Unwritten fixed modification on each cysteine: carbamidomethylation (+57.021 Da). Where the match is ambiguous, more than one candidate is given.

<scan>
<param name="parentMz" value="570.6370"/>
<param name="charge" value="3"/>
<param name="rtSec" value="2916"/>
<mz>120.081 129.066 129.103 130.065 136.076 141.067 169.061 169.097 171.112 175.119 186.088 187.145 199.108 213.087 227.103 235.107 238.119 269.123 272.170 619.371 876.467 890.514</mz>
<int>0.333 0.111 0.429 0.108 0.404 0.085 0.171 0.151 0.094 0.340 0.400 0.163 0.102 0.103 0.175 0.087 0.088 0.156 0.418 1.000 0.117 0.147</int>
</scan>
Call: GQTLYAADGTIPLHPR
Certainty: 0.90
Next best: none
PTMs: none; Formula: C76H120N22O23; Calculated mass: 1708.8897 Da; Explained intensity: 60%; Bond coverage: 5 of 15; Order taken from the database: G1-Q2, T3-D8, G9-I11, P12-H14
Interpreted peaks:
- y1, 175.119
- y2, 272.170
- y5, 619.371
- y8, 890.514
- b2, 186.088
- b2-NH3, 169.061
- b3-H2O, 269.123
- internal-YA, 235.107
- immonium Y, 136.076

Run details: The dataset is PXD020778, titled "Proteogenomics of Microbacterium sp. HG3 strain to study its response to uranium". The sample was sourced from Microbacterium sp. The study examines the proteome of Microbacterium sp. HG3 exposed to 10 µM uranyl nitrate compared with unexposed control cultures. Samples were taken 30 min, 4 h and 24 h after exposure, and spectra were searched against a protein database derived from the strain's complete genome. The proteins had been digested by trypsin. The experiment used Q Exactive HF as its mass spectrometer.